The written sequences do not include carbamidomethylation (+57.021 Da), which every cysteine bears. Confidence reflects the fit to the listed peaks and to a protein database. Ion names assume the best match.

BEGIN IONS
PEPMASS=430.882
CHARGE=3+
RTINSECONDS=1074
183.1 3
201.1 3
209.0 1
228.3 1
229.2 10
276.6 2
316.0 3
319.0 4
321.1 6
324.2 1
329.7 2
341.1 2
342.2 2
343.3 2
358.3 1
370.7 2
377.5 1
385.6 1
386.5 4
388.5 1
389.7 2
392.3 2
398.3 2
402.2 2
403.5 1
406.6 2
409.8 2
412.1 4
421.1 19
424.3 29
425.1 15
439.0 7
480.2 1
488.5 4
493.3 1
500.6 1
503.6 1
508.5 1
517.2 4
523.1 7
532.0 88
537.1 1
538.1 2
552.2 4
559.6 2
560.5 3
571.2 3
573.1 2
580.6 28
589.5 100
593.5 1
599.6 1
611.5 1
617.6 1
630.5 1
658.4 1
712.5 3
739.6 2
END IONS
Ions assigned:
y10 2+: 589.5
y9 2+: 532.0
y10-H2O 2+ or y10-NH3 2+: 580.6
b2: 229.2
b5: 552.2
a2: 201.1
b3: 316.0
Suggested sequence: IDSVHQSFTEK
Confidence: confident, 99%
PTMs: none
Chemical formula: C56H87N15O20
Calculated mass: 1289.6252 Da
Explained intensity: 58%
Backbone bonds with an ion: 4 of 10
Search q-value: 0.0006
Neutral mass: 1289.624 Da

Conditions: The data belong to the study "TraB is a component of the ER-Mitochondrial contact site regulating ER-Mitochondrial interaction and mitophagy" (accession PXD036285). The biological material was derived from Arabidopsis thaliana. Tandem affinity purification of a tagged ER protein (VAP27-1) from Arabidopsis cell suspension cultures to find interacting proteins, including the mitochondrial TraB family protein. Peptides were produced with trypsin as the protease. Tandem mass spectra were obtained on LTQ Orbitrap Velos. MS2 resolution: low (0.5 m/z tolerance).